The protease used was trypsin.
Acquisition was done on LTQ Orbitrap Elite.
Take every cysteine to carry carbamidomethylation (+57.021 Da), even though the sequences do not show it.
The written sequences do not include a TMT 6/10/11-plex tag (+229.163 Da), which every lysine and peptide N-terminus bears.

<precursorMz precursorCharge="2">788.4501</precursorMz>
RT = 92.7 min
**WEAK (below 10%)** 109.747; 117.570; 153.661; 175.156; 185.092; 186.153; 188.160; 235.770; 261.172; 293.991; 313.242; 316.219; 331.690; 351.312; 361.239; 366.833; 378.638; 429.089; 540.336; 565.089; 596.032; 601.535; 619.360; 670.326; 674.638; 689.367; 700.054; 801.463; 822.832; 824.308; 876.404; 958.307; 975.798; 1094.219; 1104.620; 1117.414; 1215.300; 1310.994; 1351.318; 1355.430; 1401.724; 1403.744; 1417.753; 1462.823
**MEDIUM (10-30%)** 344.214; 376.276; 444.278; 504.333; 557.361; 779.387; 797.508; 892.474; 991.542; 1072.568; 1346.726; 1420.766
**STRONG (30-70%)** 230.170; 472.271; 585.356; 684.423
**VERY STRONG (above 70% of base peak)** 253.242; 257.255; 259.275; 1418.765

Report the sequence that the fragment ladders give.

The neutral mass calculated from the precursor m/z 788.4501 and charge 2+ is 1574.886 Da.

y series, read from the C-terminus, beginning at water plus a proton (19.018):
y1 376.276: +357.258 = K(+229.16)
y2 504.333: +128.057 = Q
y3 619.360: +115.027 = D
y4 779.387: +160.027 = C(+57.02)
y5 892.474: +113.087 = L/I
y6 991.542: +99.068 = V
y7 1104.620: +113.078 = L/I
Interval from the last y ion to the full peptide (MH+): 471.27 = a gap consistent with E + L/I, or N + Q, after taking off the terminal +229.16

Here is the b series, read from the N-terminus and starting from a proton (1.007):
b1 344.214: +343.207 = N with the terminal +229.16
b2 472.271: +128.057 = Q
b3 585.356: +113.085 = L/I
b4 684.423: +99.067 = V
b5 797.508: +113.085 = L/I
b7 1072.568: +275.060 = a gap consistent with C(+57.02) + D
Interval from the last b ion to the full peptide (MH+ less H2O): 485.31 = a gap consistent with K(+229.16) + Q

We match the spectrum to NQIVICDQK, calculated mass 1574.886 Da. The mass differences alone cannot distinguish L from I.

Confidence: confident, 99%
Peak assignments:
tag ion 230.170
a1 316.219
b1 344.214
y1 376.276
a2 444.278
b2 472.271
y2 504.333
a3 557.361
b3 585.356
y3 619.360
b4 684.423
y4 779.387
b5 797.508
y5 892.474
y6 991.542
b7 1072.568
y7 1104.620